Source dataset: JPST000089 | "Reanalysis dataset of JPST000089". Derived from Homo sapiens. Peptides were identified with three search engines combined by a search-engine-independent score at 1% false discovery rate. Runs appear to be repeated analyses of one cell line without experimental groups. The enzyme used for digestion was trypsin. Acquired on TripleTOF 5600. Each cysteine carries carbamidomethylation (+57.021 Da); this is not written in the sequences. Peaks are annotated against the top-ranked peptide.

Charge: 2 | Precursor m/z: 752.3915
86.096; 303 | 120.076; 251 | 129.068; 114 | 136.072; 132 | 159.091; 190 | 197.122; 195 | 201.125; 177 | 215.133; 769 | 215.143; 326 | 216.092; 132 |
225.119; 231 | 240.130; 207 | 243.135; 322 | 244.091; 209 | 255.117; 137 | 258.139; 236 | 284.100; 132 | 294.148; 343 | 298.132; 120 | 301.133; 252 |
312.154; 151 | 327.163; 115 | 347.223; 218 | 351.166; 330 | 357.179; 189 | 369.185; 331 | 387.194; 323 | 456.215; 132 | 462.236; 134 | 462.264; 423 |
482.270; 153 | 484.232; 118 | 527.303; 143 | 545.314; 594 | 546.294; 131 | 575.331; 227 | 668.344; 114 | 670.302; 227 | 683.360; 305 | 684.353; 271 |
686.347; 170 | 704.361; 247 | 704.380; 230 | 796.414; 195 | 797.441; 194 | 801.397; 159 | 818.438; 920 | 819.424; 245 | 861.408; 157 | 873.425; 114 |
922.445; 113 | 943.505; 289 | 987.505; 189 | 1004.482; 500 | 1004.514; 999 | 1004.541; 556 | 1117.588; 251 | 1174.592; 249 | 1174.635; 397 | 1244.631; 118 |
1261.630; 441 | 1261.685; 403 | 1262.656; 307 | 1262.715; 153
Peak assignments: 347.223 = y3 +SLK, 462.264 = y4 +D, 575.331 = y5 +L, 704.380 = y6 +E, 818.438 = y7 +N, 1004.514 = y8 +W, 1117.588 = y9 +L, 1174.592 = y10 +G, 1261.630 = y11 +S, 243.135 = b2 +EI, 387.194 = b4 +SG, 686.347 = b6 +LW, 801.397 = y7-NH3, 1244.631 = y11-NH3, 225.119 = b2-H2O, 312.154 = b3-H2O, 482.270 = b5-H2O, 668.344 = b6-H2O, 215.143 = a2, 357.179 = internal-NEL, 86.096 = immonium L/I, 159.091 = immonium W
Interpretation: EISGLWNELDSLK [near certain, 99%]
Mods: none
Chemical formula: C67H106N16O23
Precursor mass error: +4.5 ppm
Explained intensity: 39%
Measured neutral mass: 1502.768 Da
Residues the ladder does not order: E1-I2, S11-K13